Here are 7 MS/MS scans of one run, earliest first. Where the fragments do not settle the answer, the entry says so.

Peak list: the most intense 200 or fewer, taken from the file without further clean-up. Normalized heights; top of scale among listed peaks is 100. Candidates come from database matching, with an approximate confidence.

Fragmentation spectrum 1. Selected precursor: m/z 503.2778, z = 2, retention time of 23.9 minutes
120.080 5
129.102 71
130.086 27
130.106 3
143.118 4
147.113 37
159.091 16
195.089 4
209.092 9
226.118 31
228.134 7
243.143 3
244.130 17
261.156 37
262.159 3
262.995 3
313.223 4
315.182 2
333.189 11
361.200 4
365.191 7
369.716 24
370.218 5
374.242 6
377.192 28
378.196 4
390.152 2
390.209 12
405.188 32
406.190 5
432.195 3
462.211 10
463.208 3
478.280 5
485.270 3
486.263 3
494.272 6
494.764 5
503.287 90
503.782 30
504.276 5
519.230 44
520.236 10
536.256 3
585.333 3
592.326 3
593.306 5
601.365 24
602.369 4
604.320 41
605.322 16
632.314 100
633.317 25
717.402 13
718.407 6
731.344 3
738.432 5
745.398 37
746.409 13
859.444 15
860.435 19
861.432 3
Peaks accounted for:
ion	m/z
y1 +K	147.11
y2 +N	261.16
y3 +I	374.24
y6 +GGL	601.37
y7 +H	738.43
y7 2+	369.72
b4	405.19
b5 +G	462.21
b6 +G	519.23
b7 +L	632.31
b8 +I	745.40
b9 +N	859.44
y1-H2O	129.10
y1-NH3	130.09
y2-H2O	243.14
y2-NH3	244.13
y7-NH3 2+	361.20
a4	377.19
a7	604.32
a8	717.40
p-H2O 2+	494.27
p-NH3 2+	494.76
int HG	195.09
int IN	228.13
int HGGL	365.19
y1-H2O isotope	130.11
y2 isotope	262.16
y7 2+ isotope	370.22
a4 isotope	378.20
b4 isotope	406.19
b6 isotope	520.24
y6 isotope	602.37
a7 isotope	605.32
b7 isotope	633.32
a8 isotope	718.41
Match: [-18.0106]-EGVHGGLINK (leaning)

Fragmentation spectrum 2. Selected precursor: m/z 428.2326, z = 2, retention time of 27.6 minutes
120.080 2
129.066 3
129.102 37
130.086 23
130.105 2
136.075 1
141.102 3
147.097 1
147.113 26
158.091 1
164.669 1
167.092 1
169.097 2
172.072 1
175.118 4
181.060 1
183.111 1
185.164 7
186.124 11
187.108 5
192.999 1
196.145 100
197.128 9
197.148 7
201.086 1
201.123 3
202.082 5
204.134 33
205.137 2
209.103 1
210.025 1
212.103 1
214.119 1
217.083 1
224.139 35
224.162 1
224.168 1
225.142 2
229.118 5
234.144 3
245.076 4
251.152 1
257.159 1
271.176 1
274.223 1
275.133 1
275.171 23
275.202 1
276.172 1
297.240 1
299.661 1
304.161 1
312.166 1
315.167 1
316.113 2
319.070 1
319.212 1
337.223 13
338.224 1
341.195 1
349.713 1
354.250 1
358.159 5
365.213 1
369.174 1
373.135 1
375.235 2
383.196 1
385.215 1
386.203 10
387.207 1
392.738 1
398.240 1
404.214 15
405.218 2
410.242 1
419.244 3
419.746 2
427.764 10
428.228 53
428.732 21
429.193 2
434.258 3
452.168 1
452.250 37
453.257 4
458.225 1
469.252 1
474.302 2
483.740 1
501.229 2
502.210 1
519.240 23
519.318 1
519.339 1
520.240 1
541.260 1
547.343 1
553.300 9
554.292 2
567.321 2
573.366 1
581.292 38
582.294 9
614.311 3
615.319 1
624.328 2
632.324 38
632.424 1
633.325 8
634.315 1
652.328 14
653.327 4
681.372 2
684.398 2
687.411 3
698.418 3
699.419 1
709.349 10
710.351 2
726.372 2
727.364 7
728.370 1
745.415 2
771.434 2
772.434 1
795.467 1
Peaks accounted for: -
Match: unidentified

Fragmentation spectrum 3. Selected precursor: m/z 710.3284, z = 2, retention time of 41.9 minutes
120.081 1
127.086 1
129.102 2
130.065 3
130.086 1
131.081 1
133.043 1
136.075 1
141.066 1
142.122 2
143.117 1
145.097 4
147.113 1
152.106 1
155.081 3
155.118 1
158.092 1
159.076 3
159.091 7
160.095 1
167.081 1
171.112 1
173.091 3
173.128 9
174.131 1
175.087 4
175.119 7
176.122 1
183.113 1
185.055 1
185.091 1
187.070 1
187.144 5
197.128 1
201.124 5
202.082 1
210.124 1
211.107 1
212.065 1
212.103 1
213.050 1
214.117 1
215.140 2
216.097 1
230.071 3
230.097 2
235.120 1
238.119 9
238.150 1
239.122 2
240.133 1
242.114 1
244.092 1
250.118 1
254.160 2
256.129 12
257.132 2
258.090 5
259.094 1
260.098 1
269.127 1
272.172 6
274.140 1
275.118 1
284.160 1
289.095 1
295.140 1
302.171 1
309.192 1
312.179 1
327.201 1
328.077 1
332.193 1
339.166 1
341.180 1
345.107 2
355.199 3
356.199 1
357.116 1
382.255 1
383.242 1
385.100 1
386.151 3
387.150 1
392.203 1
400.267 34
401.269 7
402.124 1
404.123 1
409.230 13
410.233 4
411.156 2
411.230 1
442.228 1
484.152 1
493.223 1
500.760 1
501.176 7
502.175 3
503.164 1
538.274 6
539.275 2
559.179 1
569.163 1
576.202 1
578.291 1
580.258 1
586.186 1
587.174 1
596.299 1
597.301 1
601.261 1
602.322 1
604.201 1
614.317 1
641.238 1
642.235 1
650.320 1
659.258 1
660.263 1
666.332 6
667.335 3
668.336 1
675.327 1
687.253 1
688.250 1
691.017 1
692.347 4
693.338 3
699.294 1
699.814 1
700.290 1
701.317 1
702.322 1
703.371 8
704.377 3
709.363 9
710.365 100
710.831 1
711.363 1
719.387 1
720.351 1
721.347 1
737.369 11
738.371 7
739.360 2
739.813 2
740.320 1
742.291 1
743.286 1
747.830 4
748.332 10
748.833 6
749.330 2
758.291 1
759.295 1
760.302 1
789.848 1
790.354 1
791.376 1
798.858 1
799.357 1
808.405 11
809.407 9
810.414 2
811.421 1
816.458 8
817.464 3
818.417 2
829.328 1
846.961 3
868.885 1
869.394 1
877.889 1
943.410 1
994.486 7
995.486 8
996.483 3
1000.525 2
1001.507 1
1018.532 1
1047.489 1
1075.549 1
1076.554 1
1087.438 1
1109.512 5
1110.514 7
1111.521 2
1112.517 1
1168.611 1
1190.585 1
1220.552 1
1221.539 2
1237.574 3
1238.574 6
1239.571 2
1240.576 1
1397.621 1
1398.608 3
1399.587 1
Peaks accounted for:
ion	m/z
y1 +K	147.11
y3 +PR	400.27
y5 +SD	602.32
y6 +T	703.37
y7 +L	816.46
y8 +W[+15.9949]	1018.53
y9 +G	1075.55
y9 2+	538.27
y10 +D	1190.59
b3 +DND	345.11
b4 +G	402.12
b5 +W[+15.9949]	604.20
y1-H2O	129.10
y1-NH3	130.09
y3-H2O	382.26
y3-NH3	383.24
y8-H2O	1000.53
y8-NH3	1001.51
y8-H2O 2+	500.76
b2-H2O	212.07
b2-NH3	213.05
b3-NH3	328.08
b4-NH3	385.10
b5-H2O	586.19
b5-NH3	587.17
a2	202.08
a5	576.20
p-H2O 2+	701.32
int LTS-H2O	284.16
int LTS	302.17
imm(W)	159.09
imm(W) isotope	160.10
y3 isotope	401.27
y6 isotope	704.38
y7 isotope	817.46
y9 isotope	1076.55
Match: DNDGW[+15.9949]LTSDPRK (fairly confident)
Theoretical neutral mass: 1418.6426 Da
Matched intensity: 19%
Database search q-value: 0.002
Residues whose order the peaks leave open: D1-N2, S8-D9, P10-R11

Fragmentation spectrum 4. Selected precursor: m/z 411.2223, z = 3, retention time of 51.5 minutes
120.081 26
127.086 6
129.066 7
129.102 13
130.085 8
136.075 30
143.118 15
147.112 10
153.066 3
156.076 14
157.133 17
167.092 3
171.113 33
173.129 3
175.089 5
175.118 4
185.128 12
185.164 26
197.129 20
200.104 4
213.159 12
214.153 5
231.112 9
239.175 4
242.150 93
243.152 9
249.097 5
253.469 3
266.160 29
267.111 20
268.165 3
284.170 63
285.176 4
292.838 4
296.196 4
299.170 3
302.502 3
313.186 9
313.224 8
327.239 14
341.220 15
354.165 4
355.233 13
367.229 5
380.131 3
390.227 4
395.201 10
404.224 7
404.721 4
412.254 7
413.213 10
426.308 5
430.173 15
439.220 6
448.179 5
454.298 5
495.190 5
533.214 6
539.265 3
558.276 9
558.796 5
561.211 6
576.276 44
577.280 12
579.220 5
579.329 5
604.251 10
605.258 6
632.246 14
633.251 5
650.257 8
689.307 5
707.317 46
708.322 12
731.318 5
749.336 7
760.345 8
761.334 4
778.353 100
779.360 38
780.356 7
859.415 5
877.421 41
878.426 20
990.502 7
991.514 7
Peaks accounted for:
ion	m/z
y1 +K	147.11
y2 +H	284.17
y3 +E	413.21
y4 +Y	576.28
y5 +M	707.32
y5 2+	354.17
y6 +A	778.35
y7 +V	877.42
y7 2+	439.22
y8 +L	990.50
b2 +LG	171.11
b3 +A	242.15
b4 +L	355.23
b5 +V	454.30
y1-H2O	129.10
y1-NH3	130.09
y2-H2O	266.16
y3-H2O	395.20
y5-H2O	689.31
y6-H2O	760.35
y6-NH3	761.33
y7-H2O	859.42
a2	143.12
a3	214.15
a4	327.24
a5	426.31
int GA	129.07
int AL-CO	157.13
int AL	185.13
int LV-CO	185.16
int LV	213.16
int EH-H2O	249.10
int EH	267.11
int YEH	430.17
int AMYE	495.19
int MYEH	561.21
imm(Y)	136.08
b3 isotope	243.15
y2 isotope	285.18
y4 isotope	577.28
y5 isotope	708.32
y6 isotope	779.36
y6 2nd isotope	780.36
y7 isotope	878.43
y8 isotope	991.51
Match: LGALVAMYEHK (confident)
Theoretical neutral mass: 1230.6431 Da
Matched intensity: 76%
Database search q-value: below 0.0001
Termini: one end was not made by the enzyme
Residues whose order the peaks leave open: L1-G2

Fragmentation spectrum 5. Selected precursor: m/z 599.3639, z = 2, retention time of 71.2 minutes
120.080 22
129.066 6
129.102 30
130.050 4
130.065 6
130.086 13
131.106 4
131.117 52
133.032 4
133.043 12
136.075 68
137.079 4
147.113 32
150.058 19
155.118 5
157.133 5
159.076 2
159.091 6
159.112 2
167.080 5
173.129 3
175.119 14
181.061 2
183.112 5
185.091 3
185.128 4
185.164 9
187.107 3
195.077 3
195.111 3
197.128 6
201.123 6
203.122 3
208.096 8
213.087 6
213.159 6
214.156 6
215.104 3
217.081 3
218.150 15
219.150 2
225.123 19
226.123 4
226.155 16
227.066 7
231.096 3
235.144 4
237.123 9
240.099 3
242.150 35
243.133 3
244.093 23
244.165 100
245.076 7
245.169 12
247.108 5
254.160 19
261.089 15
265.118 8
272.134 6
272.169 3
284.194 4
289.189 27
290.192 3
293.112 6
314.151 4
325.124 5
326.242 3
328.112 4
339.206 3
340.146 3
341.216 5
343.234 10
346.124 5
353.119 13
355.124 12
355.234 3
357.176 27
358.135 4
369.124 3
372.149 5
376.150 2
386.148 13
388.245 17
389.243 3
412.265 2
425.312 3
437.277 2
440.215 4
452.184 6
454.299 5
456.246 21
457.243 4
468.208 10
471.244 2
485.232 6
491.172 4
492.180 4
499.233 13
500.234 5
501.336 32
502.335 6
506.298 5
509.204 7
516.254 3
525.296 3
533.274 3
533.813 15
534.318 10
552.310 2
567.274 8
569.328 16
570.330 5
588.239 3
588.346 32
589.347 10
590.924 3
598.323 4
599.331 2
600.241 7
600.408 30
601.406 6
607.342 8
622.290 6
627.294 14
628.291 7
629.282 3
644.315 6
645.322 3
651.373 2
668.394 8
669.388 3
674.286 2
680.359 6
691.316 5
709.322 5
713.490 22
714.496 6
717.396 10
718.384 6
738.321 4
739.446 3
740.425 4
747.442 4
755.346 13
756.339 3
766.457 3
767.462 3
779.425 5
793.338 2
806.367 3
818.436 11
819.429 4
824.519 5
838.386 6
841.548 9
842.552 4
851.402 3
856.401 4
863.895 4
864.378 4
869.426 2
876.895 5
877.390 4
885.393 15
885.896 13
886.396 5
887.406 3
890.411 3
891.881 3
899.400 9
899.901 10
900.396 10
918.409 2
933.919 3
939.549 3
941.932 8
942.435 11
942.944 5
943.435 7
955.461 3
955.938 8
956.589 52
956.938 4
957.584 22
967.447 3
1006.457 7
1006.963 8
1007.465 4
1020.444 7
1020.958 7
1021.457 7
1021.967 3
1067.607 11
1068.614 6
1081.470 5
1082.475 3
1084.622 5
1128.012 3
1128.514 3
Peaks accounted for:
ion	m/z
y1 +K	147.11
y2 +A	218.15
y3 +A	289.19
y5 +LV	501.34
y7 +LV	713.49
y8 +Q	841.55
b2 +LQ	242.15
b3 +D	357.18
b4 +Q	485.23
y1-H2O	129.10
y1-NH3	130.09
y2-NH3	201.12
y8-NH3	824.52
y9-NH3	939.55
y10-NH3	1067.61
y10-H2O 2+	533.81
b2-NH3	225.12
b3-NH3	340.15
b4-NH3	468.21
b6-NH3	680.36
a2	214.16
a4	457.24
int LVA	284.19
int LVL	326.24
int QLV	341.22
int LVAA	355.23
int QDQ	372.15
int LVLV	425.31
int QLVL	454.30
int DQLV	456.25
y3 isotope	290.19
y5 isotope	502.34
y10-H2O 2+ isotope	534.32
y7 isotope	714.50
y8 isotope	842.55
y10-NH3 isotope	1068.61
Match: LQDQLVLVAAK (confident)
Theoretical neutral mass: 1196.7129 Da
Matched intensity: 24%
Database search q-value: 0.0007
Termini: one end was not made by the enzyme
Residues whose order the peaks leave open: L1-Q2, L5-V6, L7-V8

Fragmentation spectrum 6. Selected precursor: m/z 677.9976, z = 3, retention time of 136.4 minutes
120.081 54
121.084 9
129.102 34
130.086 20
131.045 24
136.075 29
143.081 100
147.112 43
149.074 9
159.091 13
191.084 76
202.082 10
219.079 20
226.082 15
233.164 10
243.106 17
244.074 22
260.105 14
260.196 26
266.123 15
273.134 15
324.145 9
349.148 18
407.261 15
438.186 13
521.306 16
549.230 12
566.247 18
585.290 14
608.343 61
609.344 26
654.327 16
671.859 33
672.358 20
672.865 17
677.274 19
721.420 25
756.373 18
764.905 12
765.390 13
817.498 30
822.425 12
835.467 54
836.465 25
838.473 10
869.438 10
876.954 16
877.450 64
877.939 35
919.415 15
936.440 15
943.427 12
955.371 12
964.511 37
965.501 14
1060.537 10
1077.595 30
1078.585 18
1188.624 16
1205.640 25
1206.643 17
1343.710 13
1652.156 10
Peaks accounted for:
ion	m/z
y1 +K	147.11
y2 +I	260.20
y3 +F	407.26
y4 +N	521.31
y5 +S	608.34
y6 +L	721.42
y7 +N	835.47
y8 +E	964.51
y9 +L	1077.60
y10 +Q	1205.64
y11 2+ +H	671.86
y12 2+ +W	764.91
b1 +[+43.0058]-S	131.05
b7	955.37
b15 2+	943.43
y1-H2O	129.10
y1-NH3	130.09
y10-NH3	1188.62
y12-NH3 2+	756.37
y14-H2O 2+	876.95
y14-NH3 2+	877.45
b2-H2O	244.07
int SN	202.08
int QN	243.11
int MQ	260.11
int HQ	266.12
int WH	324.15
int SNF	349.15
int NWH	438.19
int QNWH	566.25
imm(F)	120.08
imm(W)	159.09
imm(F) isotope	121.08
y5 isotope	609.34
y11 2+ isotope	672.36
y11 2+ 2nd isotope	672.87
y7 isotope	836.47
y10 isotope	1206.64
Match: [+43.0058]-SMQNWHQLENLSNFIK (leaning)

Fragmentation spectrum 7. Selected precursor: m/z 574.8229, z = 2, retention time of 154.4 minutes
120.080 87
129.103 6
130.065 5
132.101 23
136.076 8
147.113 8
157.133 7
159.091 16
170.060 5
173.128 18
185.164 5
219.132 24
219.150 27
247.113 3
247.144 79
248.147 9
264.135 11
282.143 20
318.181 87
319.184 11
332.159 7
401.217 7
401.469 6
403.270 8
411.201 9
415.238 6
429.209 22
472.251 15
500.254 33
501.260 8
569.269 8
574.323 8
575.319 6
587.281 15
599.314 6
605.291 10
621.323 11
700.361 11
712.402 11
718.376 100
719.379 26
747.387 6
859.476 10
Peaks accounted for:
ion	m/z
y1 +I	132.10
y2 +S	219.13
y6	621.32
y7 +P	718.38
b2 +VF	247.14
b3 +A	318.18
b7	712.40
b8 +F	859.48
y7-H2O	700.36
a2	219.15
int PPS-H2O	264.14
int PPS	282.14
int PSF	332.16
int PPSFAS	587.28
imm(F)	120.08
b2 isotope	248.15
b3 isotope	319.18
y7 isotope	719.38
Match: VFAIPPSFASI (confident)
Theoretical neutral mass: 1147.6277 Da
Matched intensity: 71%
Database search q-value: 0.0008
Termini: one end was not made by the enzyme
Residues whose order the peaks leave open: V1-F2, P6-S7

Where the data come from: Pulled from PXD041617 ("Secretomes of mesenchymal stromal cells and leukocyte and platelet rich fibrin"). Sample from Homo sapiens. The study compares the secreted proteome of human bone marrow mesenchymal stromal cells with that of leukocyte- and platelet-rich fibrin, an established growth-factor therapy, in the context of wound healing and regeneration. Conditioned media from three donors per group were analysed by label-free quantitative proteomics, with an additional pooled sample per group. Conditioned media (48 h supplement-free culture or L-PRF), 3 kDa ultrafiltration, BCA assay, 10 µg protein trypsin digested; 0.5 µg peptides on Ultimate 3000 nano-LC with Orbitrap Exploris 480, label-free quantitation. Sample details: material: L-PRF conditioned medium; extract: conditioned medium, 3 kDa ultrafiltration. The digesting enzyme was trypsin. The fragments were produced by HCD.